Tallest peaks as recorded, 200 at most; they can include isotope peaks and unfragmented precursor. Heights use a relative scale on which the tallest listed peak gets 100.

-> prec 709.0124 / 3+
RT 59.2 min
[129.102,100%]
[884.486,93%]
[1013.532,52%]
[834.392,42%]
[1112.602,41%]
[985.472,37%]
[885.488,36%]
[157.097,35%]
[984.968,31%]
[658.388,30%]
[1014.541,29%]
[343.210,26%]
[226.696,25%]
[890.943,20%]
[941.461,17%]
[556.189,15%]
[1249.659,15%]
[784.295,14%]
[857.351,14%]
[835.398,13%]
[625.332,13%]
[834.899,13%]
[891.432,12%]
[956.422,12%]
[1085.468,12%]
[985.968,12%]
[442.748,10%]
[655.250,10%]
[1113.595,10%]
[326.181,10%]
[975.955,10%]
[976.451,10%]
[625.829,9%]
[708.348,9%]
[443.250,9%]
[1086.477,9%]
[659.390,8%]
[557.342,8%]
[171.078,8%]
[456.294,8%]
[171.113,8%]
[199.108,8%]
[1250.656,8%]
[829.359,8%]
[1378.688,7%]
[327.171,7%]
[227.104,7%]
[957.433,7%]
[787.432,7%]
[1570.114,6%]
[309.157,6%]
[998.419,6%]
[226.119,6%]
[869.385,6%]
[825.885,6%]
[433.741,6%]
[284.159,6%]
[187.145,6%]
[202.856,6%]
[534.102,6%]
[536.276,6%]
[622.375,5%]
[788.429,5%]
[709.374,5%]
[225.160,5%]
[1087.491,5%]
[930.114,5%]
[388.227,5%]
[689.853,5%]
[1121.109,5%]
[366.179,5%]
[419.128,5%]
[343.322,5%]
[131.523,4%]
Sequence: GVSTLC(+57.02)EEHVEPETTLPAR (very strong, 99%)
Molecular formula: C89H145N25O33S | Precursor error: -0.2 ppm | Protein's organism: Homo sapiens | Measured neutral mass: 2124.015 Da
Explained peaks: 129.102 a2+, 157.097 b2+, 199.108 EP-CO internal, 226.119 b3-H2O+, 227.104 EP internal, 326.181 y3-NH3+, 327.171 b4-H2O+, 343.210 y3+, 366.179 EHV internal, 433.741 y8-H2O++, 442.748 y8++, 443.250 y8++ isotope, 456.294 y4+, 557.342 y5+, 625.332 y11++, 625.829 y11++ isotope, 658.388 y6+, 659.390 y6+ isotope, 689.853 y12++, 787.432 y7+, 788.429 y7+ isotope, 825.885 y14-NH3++, 834.392 y14++, 834.899 y14++ isotope, 835.398 y14++ 2nd isotope, 884.486 y8+, 885.488 y8+ isotope, 890.943 y15++, 941.461 y16++, 975.955 b18++, 976.451 b18++ isotope, 984.968 y17++, 985.472 y17++ isotope, 985.968 y17++ 2nd isotope, 1013.532 y9+, 1014.541 y9+ isotope, 1112.602 y10+, 1249.659 y11+, 1250.656 y11+ isotope, 1378.688 y12+

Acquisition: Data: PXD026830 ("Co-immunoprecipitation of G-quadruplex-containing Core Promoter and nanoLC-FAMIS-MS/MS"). The sample comes from Homo sapiens. Sample conditions: strain: HEK293T; material: nuclear extract; extract: pull-down with biotinylated G4-containing core promoter DNA; treatment: vehicle (DMSO). Peptides were generated by digestion with trypsin. The fragmentation method was HCD, and the measurements were made on Orbitrap Exploris 480.